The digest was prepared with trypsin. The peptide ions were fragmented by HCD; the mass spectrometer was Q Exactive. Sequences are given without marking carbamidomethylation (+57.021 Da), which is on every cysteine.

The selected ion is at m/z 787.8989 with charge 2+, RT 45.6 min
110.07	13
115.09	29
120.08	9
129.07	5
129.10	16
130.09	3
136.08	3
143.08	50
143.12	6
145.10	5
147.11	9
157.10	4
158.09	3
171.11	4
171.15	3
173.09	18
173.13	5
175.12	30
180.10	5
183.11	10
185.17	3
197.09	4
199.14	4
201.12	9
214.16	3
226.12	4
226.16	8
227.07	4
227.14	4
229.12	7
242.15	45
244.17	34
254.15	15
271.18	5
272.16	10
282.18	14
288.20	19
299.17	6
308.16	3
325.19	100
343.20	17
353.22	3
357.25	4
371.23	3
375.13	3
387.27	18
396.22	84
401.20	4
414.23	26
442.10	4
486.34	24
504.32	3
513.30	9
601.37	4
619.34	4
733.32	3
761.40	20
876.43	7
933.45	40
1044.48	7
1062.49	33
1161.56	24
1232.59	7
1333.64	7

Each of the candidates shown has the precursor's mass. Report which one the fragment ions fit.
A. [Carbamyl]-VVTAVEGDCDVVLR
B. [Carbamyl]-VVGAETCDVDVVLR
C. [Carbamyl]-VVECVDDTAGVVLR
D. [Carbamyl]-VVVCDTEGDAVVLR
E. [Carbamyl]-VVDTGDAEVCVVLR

Option A.

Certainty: 90%
Peak labels: 175.12 y1 | 288.20 y2 | 387.27 y3 | 486.34 y4 | 601.37 y5 | 761.40 y6 | 876.43 y7 | 933.45 y8 | 1062.49 y9 | 1161.56 y10 | 1232.59 y11 | 1333.64 y12 | 143.08 b1 | 242.15 b2 | 343.20 b3 | 414.23 b4 | 513.30 b5 | 158.09 y1-NH3 | 271.18 y2-NH3 | 1044.48 y9-H2O | 325.19 b3-H2O | 396.22 b4-H2O | 115.09 a1 | 214.16 a2 | 143.12 internal AV-CO | 145.10 internal TA-CO | 171.11 internal AV | 171.15 internal VV-CO | 173.09 internal TA | 173.13 internal VT-CO | 183.11 internal VT-H2O | 199.14 internal VV | 201.12 internal VT | 229.12 internal VE | 254.15 internal VTA-H2O | 272.16 internal VTA | 371.23 internal VTAV | 375.13 internal CDV | 401.20 internal TAVE